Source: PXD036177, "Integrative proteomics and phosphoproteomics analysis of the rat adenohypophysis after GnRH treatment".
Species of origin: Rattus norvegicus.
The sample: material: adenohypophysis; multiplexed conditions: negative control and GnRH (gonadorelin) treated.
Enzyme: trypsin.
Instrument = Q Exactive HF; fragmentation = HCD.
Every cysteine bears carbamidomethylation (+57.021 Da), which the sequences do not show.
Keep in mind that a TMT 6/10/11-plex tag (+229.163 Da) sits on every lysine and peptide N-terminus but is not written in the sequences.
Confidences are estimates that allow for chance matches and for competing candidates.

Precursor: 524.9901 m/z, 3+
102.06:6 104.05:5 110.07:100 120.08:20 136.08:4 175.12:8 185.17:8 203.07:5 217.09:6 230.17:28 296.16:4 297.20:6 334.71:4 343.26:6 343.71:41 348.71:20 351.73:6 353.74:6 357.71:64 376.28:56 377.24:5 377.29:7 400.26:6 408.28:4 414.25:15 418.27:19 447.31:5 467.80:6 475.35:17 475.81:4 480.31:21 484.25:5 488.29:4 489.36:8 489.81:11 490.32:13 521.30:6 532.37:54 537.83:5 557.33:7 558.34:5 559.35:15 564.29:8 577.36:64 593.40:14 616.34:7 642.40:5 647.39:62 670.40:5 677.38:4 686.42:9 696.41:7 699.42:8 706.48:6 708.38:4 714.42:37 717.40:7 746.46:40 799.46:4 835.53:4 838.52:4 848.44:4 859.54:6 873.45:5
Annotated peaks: 376.28 y1 +K | 475.35 y2 +V | 532.37 y3 +G | 647.39 y4 +D | 746.46 y5 +V | 859.54 y6 +L | 377.24 b1 +F | 490.32 b2 +L | 577.36 b3 +S | 714.42 b4 +H | 357.71 b4++ | 414.25 b5++ +L | 521.30 b7++ +VD | 489.81 y7-H2O++ | 559.35 b3-H2O | 696.41 b4-H2O | 348.71 b4-H2O++ | 686.42 a4 | 110.07 Imm-H | 120.08 Imm-F | 230.17 cleaved tag
Assignment: FLSHLVDGVK
Conf.: near certain
Next best: none in contention
Mods: only the fixed ones; Formula: C68[13C]8H123N15[15N]2O18; Calculated mass: 1571.9441 Da; Matched intensity: 68%; Source protein: Exportin 7 (Xpo7, F1LQM9); Position in protein: 304-313; Protein's organism: Rattus norvegicus; Measured neutral mass: 1571.948 Da; Residues the ladder does not order: none